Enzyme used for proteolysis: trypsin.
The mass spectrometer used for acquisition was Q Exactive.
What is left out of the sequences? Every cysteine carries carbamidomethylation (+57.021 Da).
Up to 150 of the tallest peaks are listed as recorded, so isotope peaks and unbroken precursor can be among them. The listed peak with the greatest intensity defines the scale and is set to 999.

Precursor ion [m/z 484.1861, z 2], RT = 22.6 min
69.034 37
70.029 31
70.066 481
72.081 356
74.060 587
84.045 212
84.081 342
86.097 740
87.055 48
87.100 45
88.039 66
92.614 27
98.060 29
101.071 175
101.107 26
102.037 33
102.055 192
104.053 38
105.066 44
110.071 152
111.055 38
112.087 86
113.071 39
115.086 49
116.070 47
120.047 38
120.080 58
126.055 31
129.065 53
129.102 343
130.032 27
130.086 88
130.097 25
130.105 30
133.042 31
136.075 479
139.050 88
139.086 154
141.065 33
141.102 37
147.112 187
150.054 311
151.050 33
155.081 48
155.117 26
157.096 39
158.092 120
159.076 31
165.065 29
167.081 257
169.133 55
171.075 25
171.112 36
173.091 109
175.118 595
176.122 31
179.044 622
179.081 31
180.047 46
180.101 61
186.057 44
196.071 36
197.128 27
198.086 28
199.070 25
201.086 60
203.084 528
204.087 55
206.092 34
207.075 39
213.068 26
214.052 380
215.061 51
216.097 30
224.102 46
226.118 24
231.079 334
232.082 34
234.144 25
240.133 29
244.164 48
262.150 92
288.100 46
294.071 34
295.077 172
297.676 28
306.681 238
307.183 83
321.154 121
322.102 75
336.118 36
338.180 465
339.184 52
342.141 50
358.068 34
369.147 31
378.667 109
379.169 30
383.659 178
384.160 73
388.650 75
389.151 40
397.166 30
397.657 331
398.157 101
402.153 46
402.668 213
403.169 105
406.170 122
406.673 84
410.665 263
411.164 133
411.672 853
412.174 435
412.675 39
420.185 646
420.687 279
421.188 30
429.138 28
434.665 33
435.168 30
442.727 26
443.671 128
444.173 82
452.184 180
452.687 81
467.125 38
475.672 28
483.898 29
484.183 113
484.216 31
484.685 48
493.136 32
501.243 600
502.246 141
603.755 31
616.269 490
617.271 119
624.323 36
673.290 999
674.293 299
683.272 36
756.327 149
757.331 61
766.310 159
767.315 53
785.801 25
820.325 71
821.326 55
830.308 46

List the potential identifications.
M(ox)M(ox)GDYYR (confident, 99%)

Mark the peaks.
imm(D)	88.039
imm(M)	104.053
imm(R-NH3)	112.087
a1	120.047
imm(Y)	136.075
y1-NH3	158.092
y1	175.118
y1 M+1	176.122
b2-CH4SO	231.079
b2-CH4SO M+1	232.082
b3-CH4SO	288.100
b2	295.077
y2-NH3	321.154
GDY internal	336.118
y2	338.180
y2 M+1	339.184
y6-CH4SO²⁺	378.667
y6-CH4SO²⁺ M+1	379.169
y6-NH3²⁺	402.153
y6²⁺	410.665
y6²⁺ M+1	411.164
precursor-CH4SO²⁺	452.184
precursor-CH4SO²⁺ M+1	452.687
b4	467.125
precursor-NH3²⁺	475.672
precursor²⁺	484.183
precursor²⁺ M+1	484.685
y3	501.243
y3 M+1	502.246
y4	616.269
y4 M+1	617.271
y5	673.290
y5 M+1	674.293
y6-CH4SO	756.327
y6-CH4SO M+1	757.331
y6	820.325
y6 M+1	821.326

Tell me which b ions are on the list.
b2 and b4.